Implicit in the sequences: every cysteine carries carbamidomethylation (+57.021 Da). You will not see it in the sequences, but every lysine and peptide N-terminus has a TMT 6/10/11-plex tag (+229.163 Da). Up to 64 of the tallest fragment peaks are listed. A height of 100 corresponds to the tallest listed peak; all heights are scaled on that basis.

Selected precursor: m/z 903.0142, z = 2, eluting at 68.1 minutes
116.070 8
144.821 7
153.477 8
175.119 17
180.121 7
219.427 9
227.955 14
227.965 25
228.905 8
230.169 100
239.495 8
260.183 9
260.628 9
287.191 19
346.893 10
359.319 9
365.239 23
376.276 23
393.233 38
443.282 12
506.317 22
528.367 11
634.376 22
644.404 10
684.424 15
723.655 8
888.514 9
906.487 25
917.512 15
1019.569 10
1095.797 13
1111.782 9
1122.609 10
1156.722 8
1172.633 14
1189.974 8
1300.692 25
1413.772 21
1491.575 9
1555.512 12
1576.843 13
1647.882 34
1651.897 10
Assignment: GVGIQFGPDVTEK
Probability correct: 0.99
Not ruled out: n/a
PTMs: only the fixed ones
Formula: C76[13C]8H135N17[15N]2O24
Calculated monoisotopic mass: 1804.0136 Da
Error: +0.1 ppm
Intensity explained: 28%
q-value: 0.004
Protein's organism: Drosophila melanogaster
Fragment matches: 376.28 -> y1, 917.51 -> y6, 287.19 -> b1, 443.28 -> b3, 684.42 -> b5, 888.51 -> b7, 230.17 -> tag ion

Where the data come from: The sample was obtained from Drosophila melanogaster. Sample details: material: embryos; time: 18-24 h after egg laying; extract: anti-HA immunoprecipitation; mixed conditions: BRWD3-HA IP and Oregon-R control IP, 3 replicates each. Protein cleavage by trypsin. Fragment spectra were generated by HCD and measured on Orbitrap Fusion.